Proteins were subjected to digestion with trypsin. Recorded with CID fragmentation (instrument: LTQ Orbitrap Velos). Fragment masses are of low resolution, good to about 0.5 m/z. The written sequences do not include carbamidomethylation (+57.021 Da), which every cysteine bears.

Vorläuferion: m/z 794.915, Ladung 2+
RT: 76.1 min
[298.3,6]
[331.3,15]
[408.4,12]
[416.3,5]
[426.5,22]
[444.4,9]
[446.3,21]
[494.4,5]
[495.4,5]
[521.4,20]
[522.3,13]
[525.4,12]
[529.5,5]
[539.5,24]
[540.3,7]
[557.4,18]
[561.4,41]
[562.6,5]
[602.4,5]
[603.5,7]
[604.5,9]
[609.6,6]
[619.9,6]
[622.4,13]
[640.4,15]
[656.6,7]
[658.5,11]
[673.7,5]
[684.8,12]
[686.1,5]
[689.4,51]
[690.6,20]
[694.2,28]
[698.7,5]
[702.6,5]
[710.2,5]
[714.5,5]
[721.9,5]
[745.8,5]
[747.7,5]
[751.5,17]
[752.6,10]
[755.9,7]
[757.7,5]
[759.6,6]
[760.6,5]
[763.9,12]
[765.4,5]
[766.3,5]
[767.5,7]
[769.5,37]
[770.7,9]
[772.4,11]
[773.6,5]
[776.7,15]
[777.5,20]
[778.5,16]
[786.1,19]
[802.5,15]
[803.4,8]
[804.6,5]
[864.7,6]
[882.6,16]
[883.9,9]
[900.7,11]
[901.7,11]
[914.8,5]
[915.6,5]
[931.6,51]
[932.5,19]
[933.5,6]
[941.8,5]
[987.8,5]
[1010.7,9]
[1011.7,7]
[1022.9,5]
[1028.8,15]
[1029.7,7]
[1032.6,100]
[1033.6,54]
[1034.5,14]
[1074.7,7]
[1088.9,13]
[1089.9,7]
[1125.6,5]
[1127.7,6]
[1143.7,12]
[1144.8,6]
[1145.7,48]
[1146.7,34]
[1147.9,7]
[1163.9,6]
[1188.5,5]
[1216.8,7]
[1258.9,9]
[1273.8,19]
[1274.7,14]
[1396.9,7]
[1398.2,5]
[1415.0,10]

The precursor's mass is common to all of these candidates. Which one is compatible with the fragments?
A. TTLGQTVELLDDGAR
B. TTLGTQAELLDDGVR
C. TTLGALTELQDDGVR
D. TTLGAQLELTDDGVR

The answer is C.

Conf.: 0.99
What each peak is:
298.3  b3-H2O
331.3  y3
416.3  a5
444.4  b5
446.3  y4
529.5  a6
539.5  b6-H2O
557.4  b6
561.4  y5
562.6  y5 M+1
640.4  b7-H2O
658.5  b7
689.4  y6
690.6  y6 M+1
694.2  y13^2
769.5  b8-H2O
786.1  precursor-H2O^2
802.5  y7
803.4  y7 M+1
882.6  b9-H2O
900.7  b9
931.6  y8
932.5  y8 M+1
1010.7  b10-H2O
1032.6  y9
1033.6  y9 M+1
1125.6  b11-H2O
1127.7  y10-H2O
1143.7  b11
1144.8  b11 M+1
1145.7  y10
1146.7  y10 M+1
1216.8  y11
1258.9  b12
1273.8  y12
1274.7  y12 M+1
1396.9  b14-H2O